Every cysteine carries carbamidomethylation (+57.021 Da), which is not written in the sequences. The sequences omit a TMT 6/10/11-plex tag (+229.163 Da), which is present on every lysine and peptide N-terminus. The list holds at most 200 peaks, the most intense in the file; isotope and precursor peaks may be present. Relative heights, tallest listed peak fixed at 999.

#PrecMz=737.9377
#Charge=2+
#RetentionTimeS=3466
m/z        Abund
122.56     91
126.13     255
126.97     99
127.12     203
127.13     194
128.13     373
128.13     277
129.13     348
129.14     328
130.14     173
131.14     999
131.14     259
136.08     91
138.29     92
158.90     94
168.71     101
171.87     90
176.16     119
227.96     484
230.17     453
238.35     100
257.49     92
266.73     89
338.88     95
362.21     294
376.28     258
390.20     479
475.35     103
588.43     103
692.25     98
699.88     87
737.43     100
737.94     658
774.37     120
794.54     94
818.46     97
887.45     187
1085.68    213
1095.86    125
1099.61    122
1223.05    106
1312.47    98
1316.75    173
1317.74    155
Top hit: CPEGTILVK
ID confidence: 99%
Molecular formula: C60[13C]8H117N13[15N]2O18S | Monoisotopic mass: 1473.8631 Da | Error: -1.5 ppm | Matched intensity: 70% | Bonds covered: 5 of 8 | Protein match: Uncharacterized protein (Dmel\CG3984, Q9VFD0) | Protein positions: 293-301 | Taxon: Drosophila melanogaster | Precursor neutral mass: 1473.861 Da | Residues the ladder does not order: P2-T5
Assignments:
376.28 → y1 +K
475.35 → y2 +V
588.43 → y3 +L
1085.68 → y8
390.20 → b1 +C
774.37 → b5
887.45 → b6 +I
1099.61 → b8 +LV
362.21 → a1
737.94 → prec++
230.17 → tag ion
126.13 → tag reporter
127.12 → tag reporter
127.13 → tag reporter
128.13 → tag reporter
128.13 → tag reporter
129.13 → tag reporter
129.14 → tag reporter
130.14 → tag reporter
131.14 → tag reporter
131.14 → tag reporter

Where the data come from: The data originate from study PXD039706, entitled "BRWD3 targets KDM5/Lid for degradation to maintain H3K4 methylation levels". organism=Drosophila melanogaster. Sample details: material: embryos; time: 18-24 h after egg laying; extract: anti-HA immunoprecipitation; mixed conditions: BRWD3-HA IP and Oregon-R control IP, 3 replicates each. Peptides were generated by digestion with trypsin. The measurements used Orbitrap Fusion as the mass spectrometer and HCD for fragmentation.